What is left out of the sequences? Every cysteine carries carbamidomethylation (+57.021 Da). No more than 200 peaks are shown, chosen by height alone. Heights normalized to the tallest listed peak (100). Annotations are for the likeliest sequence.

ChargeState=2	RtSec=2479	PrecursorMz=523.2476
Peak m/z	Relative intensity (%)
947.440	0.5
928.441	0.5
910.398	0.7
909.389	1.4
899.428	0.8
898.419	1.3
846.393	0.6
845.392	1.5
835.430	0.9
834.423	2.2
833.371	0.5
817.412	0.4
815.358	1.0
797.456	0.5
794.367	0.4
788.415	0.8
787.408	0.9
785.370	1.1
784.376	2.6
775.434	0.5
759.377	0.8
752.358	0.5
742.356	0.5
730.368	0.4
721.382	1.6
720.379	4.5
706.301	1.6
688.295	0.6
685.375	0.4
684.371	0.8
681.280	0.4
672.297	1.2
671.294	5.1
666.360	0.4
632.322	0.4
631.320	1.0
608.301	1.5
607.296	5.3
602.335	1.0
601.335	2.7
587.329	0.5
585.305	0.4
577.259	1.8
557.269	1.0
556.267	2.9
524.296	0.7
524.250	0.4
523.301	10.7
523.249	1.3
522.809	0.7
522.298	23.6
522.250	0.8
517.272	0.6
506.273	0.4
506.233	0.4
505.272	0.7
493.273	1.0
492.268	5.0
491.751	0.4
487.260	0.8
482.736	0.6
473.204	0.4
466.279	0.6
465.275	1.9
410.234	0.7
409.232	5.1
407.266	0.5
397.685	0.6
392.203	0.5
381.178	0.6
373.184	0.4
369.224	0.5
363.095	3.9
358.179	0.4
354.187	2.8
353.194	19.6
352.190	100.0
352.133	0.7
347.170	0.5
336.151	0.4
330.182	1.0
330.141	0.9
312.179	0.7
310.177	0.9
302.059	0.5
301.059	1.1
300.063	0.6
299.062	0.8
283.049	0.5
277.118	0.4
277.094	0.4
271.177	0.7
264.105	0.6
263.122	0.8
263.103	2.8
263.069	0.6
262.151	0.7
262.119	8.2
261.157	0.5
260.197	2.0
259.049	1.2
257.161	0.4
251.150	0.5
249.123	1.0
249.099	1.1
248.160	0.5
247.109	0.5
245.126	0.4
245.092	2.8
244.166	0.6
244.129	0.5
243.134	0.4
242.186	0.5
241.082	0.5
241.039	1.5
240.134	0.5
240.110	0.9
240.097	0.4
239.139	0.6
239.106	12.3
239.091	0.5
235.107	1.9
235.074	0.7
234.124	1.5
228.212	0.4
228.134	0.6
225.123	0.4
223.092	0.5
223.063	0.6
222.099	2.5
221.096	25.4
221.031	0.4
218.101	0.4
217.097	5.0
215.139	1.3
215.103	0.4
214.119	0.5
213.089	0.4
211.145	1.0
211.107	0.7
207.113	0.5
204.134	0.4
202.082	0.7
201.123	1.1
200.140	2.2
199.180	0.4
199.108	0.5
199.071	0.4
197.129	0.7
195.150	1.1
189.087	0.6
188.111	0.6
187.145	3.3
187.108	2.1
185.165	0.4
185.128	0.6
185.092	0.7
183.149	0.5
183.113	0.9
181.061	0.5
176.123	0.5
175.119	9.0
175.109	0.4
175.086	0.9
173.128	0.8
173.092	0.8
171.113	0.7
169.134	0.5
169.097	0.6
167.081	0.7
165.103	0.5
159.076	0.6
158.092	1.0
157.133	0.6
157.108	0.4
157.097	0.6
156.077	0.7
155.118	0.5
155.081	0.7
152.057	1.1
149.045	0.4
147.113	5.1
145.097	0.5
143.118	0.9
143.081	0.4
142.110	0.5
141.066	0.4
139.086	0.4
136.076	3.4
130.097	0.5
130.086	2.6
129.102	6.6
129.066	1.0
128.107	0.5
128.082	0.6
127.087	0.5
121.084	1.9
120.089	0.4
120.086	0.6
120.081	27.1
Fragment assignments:
120.081,immonium F
121.084,immonium F isotope
157.108,y1-H2O
158.092,y1-NH3
175.119,y1
176.123,y1 isotope
234.124,a2
245.092,b2-NH3
262.119,b2
312.179,y2
336.151,y5²⁺
358.179,b3-NH3
392.203,y3-NH3
409.232,y3
410.234,y3 isotope
473.204,b4-NH3
492.268,y4-CH4SO
493.273,y4-CH4SO isotope
523.249,parent²⁺
556.267,y4
557.269,y4 isotope
607.296,y5-CH4SO
608.301,y5-CH4SO isotope
671.294,y5
672.297,y5 isotope
720.379,y6-CH4SO
721.382,y6-CH4SO isotope
784.376,y6
834.423,y7-CH4SO
835.430,y7-CH4SO isotope
898.419,y7
899.428,y7 isotope
Putative peptide: FNIDM[+15.9949]PHR
P(correct): 99%
Modifications: oxidation on M5; Chemical formula: C45H68N14O13S; Calculated mass: 1044.4811 Da; Bond coverage: 7 of 7; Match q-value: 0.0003; From protein: Protein kinase C delta type (PRKCD, Q05655); Measured neutral mass: 1044.481 Da

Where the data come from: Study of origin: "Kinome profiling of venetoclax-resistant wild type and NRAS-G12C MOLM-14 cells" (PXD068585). The sample under study is from Homo sapiens. The study asks how acute myeloid leukemia cells become resistant to venetoclax and gilteritinib, with RAS pathway stimulation as the suspected cause. Kinome profiling by multiplexed kinase inhibitor bead enrichment compared MOLM-14 cells with wild type or G12C-mutant NRAS, either treatment-naive or venetoclax resistant. Sample conditions: strain: MOLM-14; material: cells; genotype: NRAS G12C; extract: multiplexed kinase inhibitor bead enrichment. Protease used: trypsin. The instrument was Q Exactive HF, and the fragmentation method was HCD.